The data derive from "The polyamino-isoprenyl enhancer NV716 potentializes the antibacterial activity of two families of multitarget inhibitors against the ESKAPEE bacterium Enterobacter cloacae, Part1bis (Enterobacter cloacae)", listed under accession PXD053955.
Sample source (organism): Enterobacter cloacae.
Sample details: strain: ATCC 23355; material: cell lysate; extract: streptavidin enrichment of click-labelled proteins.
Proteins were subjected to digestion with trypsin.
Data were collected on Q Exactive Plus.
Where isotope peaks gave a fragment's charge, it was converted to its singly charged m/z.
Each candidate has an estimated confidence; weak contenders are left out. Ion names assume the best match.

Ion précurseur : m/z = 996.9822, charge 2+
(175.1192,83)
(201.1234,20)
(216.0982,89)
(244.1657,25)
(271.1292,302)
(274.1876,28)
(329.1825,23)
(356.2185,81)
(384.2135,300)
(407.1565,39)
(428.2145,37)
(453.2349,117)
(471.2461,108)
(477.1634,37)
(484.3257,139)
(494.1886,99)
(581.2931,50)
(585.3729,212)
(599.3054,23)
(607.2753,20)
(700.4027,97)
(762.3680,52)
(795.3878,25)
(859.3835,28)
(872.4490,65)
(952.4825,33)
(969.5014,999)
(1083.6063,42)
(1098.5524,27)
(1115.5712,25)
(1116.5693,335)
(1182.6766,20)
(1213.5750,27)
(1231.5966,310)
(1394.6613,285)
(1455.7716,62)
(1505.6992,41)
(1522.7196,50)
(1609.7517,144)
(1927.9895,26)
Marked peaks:
- 175.1192: y1
- 274.1876: y2
- 484.3257: y4
- 585.3729: y5
- 700.4027: y6
- 872.4490: y8
- 969.5014: y9
- 1116.5693: y10
- 1231.5966: y11
- 1394.6613: y12
- 1522.7196: y13
- 1609.7517: y14
- 271.1292: b2
- 384.2135: b3
- 471.2461: b4
- 599.3054: b5
- 762.3680: b6
- 428.2145: y8-NH3++
- 952.4825: y9-NH3
- 1098.5524: y10-H2O
- 1505.6992: y13-NH3
- 453.2349: b4-H2O
- 581.2931: b5-H2O
- 859.3835: b7-H2O
- 356.2185: a3
- 201.1234: internal LS
- 216.0982: internal SQ
- 329.1825: internal LSQ
- 407.1565: internal QYD
- 494.1886: internal SQYD
Match: [Formyl]-ELLSQYDFPGDDTPIVR
How sure: 85%
Alternative assignments: none in contention
Mods: formylation on the N-terminus
Calculated mass: 1991.9476 Da
Share of listed intensity explained: 93%
Cleavages seen: 13 of 16